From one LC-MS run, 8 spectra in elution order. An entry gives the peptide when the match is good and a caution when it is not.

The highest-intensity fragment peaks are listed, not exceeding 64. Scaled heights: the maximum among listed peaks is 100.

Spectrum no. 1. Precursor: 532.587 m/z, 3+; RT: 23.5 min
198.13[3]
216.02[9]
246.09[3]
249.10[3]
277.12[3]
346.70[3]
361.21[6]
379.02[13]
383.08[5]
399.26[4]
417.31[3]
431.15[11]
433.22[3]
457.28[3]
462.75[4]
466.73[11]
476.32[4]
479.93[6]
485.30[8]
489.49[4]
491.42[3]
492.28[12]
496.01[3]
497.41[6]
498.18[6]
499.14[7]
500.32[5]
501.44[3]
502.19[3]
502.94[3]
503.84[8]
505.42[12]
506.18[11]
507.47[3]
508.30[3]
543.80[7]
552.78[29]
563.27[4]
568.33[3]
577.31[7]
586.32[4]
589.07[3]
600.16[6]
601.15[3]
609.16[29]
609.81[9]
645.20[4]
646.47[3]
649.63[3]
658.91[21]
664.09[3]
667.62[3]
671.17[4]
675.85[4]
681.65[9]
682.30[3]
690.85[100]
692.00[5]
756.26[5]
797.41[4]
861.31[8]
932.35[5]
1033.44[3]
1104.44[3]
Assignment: SKYLATAS(fo)TM(ox)DHAR (50%) / SKYLATAST(fo)M(ox)DHAR (40%)
Identified fragments (best match): {"b2-H2O+": 198.13, "b2+": 216.02, "y2+": 246.09, "b3-H2O+": 361.21, "b3+": 379.02, "y3+": 383.08, "y7++": 431.15, "y8++": 466.73, "b9++": 476.32, "b4+": 492.28, "y4+": 498.18, "y13+++": 503.84, "y10++": 552.78, "b5+": 563.27, "y11++": 609.16, "y5+": 645.20, "b12++": 675.85, "y12-H2O++": 681.65, "y12++": 690.85, "y7+": 861.31, "y8+": 932.35, "y9+": 1033.44, "y10+": 1104.44}

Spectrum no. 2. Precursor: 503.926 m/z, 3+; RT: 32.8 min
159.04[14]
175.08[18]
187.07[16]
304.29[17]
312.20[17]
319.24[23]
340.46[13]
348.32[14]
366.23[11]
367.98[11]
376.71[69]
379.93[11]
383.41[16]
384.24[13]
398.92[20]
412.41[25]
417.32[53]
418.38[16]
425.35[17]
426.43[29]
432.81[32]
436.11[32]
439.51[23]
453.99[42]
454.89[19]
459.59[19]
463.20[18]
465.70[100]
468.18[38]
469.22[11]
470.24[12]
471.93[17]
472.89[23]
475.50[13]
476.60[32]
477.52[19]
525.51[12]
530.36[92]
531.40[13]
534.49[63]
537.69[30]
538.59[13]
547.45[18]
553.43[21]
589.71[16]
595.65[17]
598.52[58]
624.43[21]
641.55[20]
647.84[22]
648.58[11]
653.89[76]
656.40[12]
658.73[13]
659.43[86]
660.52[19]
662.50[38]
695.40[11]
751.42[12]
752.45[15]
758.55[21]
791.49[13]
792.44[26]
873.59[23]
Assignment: DAQKH(cam)DVELLER (60%) / DAQKHD(cam)VELLER (5%) / other (35%)
Identified fragments (best match): {"y1+": 175.08, "b2+": 187.07, "y2+": 304.29, "b5++": 319.24, "b6++": 376.71, "y6++": 379.93, "y3+": 417.32, "y3+ M+1": 418.38, "b7++": 426.43, "y11+++": 465.70, "y4+": 530.36, "y4+ M+1": 531.40, "y8++": 534.49, "b9++": 547.45, "y9++": 598.52, "y5+": 659.43, "y5+ M+1": 660.52, "y10++": 662.50, "b6+": 752.45, "y6+": 758.55, "y7+": 873.59}

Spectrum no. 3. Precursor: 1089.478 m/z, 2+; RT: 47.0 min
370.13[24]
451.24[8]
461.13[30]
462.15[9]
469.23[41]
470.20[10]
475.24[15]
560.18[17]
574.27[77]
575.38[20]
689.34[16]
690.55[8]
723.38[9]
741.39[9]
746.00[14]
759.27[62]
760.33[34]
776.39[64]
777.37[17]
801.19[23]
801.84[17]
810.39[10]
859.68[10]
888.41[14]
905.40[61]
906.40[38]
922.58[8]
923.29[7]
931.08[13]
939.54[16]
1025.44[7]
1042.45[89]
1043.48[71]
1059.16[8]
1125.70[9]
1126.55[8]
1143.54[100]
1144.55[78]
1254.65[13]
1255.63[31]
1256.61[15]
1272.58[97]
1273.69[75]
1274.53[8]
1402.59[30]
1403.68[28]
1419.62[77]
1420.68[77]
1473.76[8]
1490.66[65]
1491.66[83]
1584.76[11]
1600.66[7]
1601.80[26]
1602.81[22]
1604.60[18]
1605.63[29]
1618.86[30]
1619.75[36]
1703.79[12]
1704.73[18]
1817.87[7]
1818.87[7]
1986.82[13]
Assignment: (fo)-SGQC(cam)VQAFETHESDVNSVR (65%) / S(fo)GQC(cam)VQAFETHESDVNSVR (20%) / other (15%)
Identified fragments (best match): {"b4+": 461.13, "b4+ M+1": 462.15, "y4+": 475.24, "b5+": 560.18, "y5+": 574.27, "y5+ M+1": 575.38, "y6+": 689.34, "b7-H2O+": 741.39, "y13++": 746.00, "b7+": 759.27, "b7+ M+1": 760.33, "y7+": 776.39, "y7+ M+1": 777.37, "y15++": 859.68, "y8-NH3+ or b8-H2O+": 888.41, "y8+": 905.40, "y16++": 939.54, "y9-NH3+": 1025.44, "y9+": 1042.45, "y9+ M+1": 1043.48, "y10+": 1143.54, "y10+ M+1": 1144.55, "y11-H2O+": 1254.65, "y11+": 1272.58, "y11+ M+1": 1273.69, "b12+": 1402.59, "b12+ M+1": 1403.68, "y12+": 1419.62, "y12+ M+1": 1420.68, "y13-NH3+": 1473.76, "y13+": 1490.66, "y14-H2O+": 1600.66, "y14-NH3+": 1601.80, "y14-NH3+ M+1": 1602.81, "b14+": 1604.60, "y14+": 1618.86, "y14+ M+1": 1619.75, "b15+": 1703.79, "b16+": 1817.87, "b16+ M+1": 1818.87, "b18-NH3+": 1986.82}

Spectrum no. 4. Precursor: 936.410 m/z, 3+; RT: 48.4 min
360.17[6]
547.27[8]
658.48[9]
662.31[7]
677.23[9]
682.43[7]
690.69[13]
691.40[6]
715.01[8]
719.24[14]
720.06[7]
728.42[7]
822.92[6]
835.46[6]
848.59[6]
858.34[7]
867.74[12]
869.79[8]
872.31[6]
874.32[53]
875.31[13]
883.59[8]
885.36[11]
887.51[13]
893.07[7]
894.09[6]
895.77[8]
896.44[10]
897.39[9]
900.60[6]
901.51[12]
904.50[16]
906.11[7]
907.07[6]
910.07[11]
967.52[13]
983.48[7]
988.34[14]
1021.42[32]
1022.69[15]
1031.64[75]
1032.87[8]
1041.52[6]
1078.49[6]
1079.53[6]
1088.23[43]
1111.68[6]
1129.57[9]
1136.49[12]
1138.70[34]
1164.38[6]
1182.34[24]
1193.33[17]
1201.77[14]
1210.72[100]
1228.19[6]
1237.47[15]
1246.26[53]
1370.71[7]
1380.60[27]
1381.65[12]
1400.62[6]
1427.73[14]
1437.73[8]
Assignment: MGQAGSTISNSH(cam)AQPFDFPDDSQNAK (70%) / other (30%)
Identified fragments: {"a4+": 360.17, "y5+": 547.27, "y6+": 662.31, "b8-H2O+": 728.42, "y8+": 874.32, "y8+ M+1": 875.31, "b17-NH3++ or b17-H2O++": 885.36, "y15++": 887.51, "b18++": 967.52, "y17++": 988.34, "y9+": 1021.42, "y18++": 1031.64, "y19++": 1088.23, "y20-H2O++": 1129.57, "y10+": 1136.49, "y20++": 1138.70, "y21++": 1182.34, "y22-H2O++": 1201.77, "y22++": 1210.72, "y23++": 1246.26, "y12+": 1380.60, "y12+ M+1": 1381.65, "b14+": 1427.73}

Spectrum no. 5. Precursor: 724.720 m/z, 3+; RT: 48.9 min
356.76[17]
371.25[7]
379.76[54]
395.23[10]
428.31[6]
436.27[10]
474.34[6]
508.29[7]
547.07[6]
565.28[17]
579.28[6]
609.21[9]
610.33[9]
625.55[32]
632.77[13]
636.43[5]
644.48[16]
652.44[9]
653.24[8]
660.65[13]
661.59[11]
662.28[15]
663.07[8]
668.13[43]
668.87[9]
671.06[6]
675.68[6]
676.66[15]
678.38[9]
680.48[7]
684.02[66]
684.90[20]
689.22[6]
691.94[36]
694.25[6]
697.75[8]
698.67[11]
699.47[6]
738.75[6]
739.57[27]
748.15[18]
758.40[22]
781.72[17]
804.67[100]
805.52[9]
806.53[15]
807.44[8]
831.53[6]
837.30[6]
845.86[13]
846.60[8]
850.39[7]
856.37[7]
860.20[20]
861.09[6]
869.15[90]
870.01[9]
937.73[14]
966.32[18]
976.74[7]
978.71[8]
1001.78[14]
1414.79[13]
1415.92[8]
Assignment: VAAGHELQPLAIVDQRPS(fo)SR (45%) / VAAGHELQPLAIVDQRPSS(fo)R (45%) / other (10%)
Identified fragments (best match): {"y6++": 379.76, "b5+": 436.27, "y4+": 474.34, "b6+": 565.28, "y16+++": 625.55, "y17+++": 644.48, "y18+++": 668.13, "b7+": 678.38, "y12++": 684.02, "y19+++": 691.94, "y13++": 748.15, "y6+": 758.40, "y14++": 804.67, "b8+": 806.53, "b8+ M+1": 807.44, "y7-NH3+": 856.37, "y15-H2O++": 860.20, "y15++": 869.15, "y16++": 937.73, "y17++": 966.32, "y18++": 1001.78, "b14+": 1414.79, "b14+ M+1": 1415.92}

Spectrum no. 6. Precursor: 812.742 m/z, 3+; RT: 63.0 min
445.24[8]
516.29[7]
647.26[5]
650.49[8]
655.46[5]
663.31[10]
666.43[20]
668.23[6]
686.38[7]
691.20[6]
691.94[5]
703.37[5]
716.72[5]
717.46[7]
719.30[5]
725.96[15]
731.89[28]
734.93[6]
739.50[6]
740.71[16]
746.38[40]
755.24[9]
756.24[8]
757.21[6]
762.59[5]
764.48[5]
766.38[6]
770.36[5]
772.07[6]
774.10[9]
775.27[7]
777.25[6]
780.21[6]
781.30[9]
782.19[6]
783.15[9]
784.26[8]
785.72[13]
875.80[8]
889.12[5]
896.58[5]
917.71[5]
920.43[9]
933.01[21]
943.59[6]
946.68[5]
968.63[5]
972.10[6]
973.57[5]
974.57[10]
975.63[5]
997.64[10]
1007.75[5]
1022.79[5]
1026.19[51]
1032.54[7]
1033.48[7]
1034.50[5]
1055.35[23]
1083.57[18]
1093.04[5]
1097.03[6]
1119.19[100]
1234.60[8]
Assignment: AQWGENLQVTLIPT(fo)HDTEVTR (15%) / AQWGENLQVTLIPTHDTEVT(fo)R (10%) / AQWGENLQVTLIPTHDT(fo)EVTR (10%) / other (65%)
Identified fragments (best match): {"y11++": 655.46, "b6+": 686.38, "y6-NH3+": 703.37, "b13++": 725.96, "y19+++ or y13-H2O++": 746.38, "y13++": 755.24, "b7-H2O+ or b14-H2O++": 781.30, "y16++": 933.01, "y17++": 997.64, "y18++": 1026.19, "y9+": 1083.57, "y19++": 1119.19}

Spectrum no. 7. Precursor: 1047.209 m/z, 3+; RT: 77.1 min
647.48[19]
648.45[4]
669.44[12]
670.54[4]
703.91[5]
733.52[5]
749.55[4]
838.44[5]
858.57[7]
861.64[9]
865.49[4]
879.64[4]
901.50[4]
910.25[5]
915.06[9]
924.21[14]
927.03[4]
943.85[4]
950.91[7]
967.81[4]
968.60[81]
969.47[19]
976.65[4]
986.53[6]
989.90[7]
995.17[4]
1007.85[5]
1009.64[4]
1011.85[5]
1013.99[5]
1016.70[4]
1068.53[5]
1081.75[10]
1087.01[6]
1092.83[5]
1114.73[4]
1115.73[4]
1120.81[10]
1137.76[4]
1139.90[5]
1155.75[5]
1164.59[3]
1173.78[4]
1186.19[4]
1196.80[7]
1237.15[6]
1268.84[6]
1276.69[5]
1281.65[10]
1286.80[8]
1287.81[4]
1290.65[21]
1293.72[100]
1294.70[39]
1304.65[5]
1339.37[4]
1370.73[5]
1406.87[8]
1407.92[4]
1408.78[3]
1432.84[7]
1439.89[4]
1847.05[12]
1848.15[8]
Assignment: YLS(-h2o)SQPSIQKPEVFFLPDLPTTPYFSR (15%) / YLSS(-h2o)QPSIQKPEVFFLPDLPTTPYFSR (15%) / other (70%)
Identified fragments (best match): {"y11++": 647.48, "y5+": 669.44, "y5+ M+1": 670.54, "b8+": 858.57, "b16-H2O++": 915.06, "b16++": 924.21, "y8+": 968.60, "y8+ M+1": 969.47, "b9+": 986.53, "y9+": 1081.75, "b10+": 1114.73, "y10+": 1196.80, "y11-NH3+": 1276.69, "y22-H2O++ or y22-NH3++": 1281.65, "y22++": 1290.65, "y11+": 1293.72, "y11+ M+1": 1294.70, "y12+": 1406.87, "y12+ M+1": 1407.92, "b16+": 1847.05, "b16+ M+1": 1848.15}

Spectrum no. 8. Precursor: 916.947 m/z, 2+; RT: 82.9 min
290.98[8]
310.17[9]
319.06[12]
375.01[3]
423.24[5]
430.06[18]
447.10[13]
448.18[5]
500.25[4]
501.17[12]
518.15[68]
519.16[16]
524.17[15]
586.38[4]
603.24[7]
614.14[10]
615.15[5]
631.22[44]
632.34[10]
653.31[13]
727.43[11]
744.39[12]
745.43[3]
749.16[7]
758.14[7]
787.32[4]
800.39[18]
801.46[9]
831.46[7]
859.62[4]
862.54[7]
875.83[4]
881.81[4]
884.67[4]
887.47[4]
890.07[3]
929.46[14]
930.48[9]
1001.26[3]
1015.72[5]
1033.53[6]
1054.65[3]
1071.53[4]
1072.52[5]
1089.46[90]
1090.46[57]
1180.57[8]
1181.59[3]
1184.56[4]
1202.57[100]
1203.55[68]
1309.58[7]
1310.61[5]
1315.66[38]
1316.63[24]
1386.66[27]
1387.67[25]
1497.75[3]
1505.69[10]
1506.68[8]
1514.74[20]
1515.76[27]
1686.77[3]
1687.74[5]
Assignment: (cam)-NFQAILC(cam)EFETLYK (45%) / other (55%)
Identified fragments: {"a2+": 290.98, "y2+": 310.17, "b2+": 319.06, "y3+": 423.24, "b3-NH3+": 430.06, "b3+": 447.10, "b3+ M+1": 448.18, "b4-H2O+": 500.25, "b4-NH3+": 501.17, "b4+": 518.15, "b4+ M+1": 519.16, "y4+": 524.17, "a5+": 603.24, "b5-NH3+": 614.14, "b5-NH3+ M+1": 615.15, "b5+": 631.22, "b5+ M+1": 632.34, "y5+": 653.31, "b6-NH3+": 727.43, "b6+": 744.39, "b6+ M+1": 745.43, "y6+": 800.39, "y6+ M+1": 801.46, "y13++": 831.46, "b7-NH3+": 887.47, "y7+": 929.46, "y7+ M+1": 930.48, "b8+": 1033.53, "y8-H2O+": 1071.53, "y8-NH3+": 1072.52, "y8+": 1089.46, "y8+ M+1": 1090.46, "b9+": 1180.57, "b9+ M+1": 1181.59, "y9-H2O+": 1184.56, "y9+": 1202.57, "y9+ M+1": 1203.55, "b10+": 1309.58, "b10+ M+1": 1310.61, "y10+": 1315.66, "y10+ M+1": 1316.63, "y11+": 1386.66, "y11+ M+1": 1387.67, "y12-NH3+": 1497.75, "b12-H2O+": 1505.69, "y12+": 1514.74, "b13+": 1686.77}

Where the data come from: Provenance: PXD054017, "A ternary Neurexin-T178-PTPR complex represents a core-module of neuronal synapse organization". Species listed for the study: Mus musculus and Rattus norvegicus. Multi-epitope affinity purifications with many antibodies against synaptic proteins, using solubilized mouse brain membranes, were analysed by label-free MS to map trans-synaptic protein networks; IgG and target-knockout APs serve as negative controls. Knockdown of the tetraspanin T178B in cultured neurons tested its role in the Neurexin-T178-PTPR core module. The proteins had been digested by trypsin. Fragmented by CID. Fragments were measured at unit resolution, so match them within 0.5 m/z.